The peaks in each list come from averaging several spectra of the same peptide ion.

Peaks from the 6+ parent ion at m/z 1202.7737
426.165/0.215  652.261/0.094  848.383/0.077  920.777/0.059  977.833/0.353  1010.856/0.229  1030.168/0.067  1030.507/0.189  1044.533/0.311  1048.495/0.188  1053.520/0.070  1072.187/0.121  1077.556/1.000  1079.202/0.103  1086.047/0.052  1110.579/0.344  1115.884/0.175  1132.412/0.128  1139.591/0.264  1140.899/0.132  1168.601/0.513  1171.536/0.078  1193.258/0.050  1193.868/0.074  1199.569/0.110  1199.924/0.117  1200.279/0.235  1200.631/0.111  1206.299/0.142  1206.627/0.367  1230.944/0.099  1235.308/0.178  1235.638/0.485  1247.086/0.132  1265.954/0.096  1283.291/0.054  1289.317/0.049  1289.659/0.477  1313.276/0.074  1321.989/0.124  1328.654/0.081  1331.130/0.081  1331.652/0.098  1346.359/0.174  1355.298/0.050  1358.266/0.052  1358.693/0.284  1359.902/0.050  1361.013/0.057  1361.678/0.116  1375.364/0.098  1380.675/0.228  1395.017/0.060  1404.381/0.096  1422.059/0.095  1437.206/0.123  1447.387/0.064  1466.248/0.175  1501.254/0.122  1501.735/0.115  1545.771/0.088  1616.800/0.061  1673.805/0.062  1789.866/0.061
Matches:
  DYFPEPVTVSWNSGALTSGVHTFPAVLQSSGLYSLSSVVTVPSSSLGTQTYIC(+57.02)NVNHKPSNTKVDKR, 0.90
Modifications: carbamidomethylation on C53
Share of listed intensity explained: 68%
Residues the ladder does not order: D1-F3, P4-E5, P6-V7, T8-V9, S10-F23, P24-A25, P42-R67
Peak assignments: 426.17 b3, 652.26 b5, 848.38 b7, 977.83 y26+++, 1010.86 y27+++, 1044.53 y28+++, 1048.50 b9, 1077.56 y29+++, 1110.58 y30+++, 1139.59 y31+++, 1168.60 y32+++, 1199.92 parent-NH3^6, 1206.30 y33+++, 1206.63 y33+++ isotope, 1235.31 y34+++, 1235.64 y34+++ isotope, 1247.09 b23++, 1289.66 y35+++, 1331.13 b25++, 1331.65 b25++ isotope, 1346.36 y37+++, 1375.36 y38+++, 1380.68 b26++, 1404.38 y39+++, 1437.21 b27++, 1466.25 y26++, 1501.25 b28++, 1501.74 b28++ isotope, 1616.80 b31++, 1789.87 b34-NH3++

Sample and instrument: The spectra were recorded with HCD fragmentation.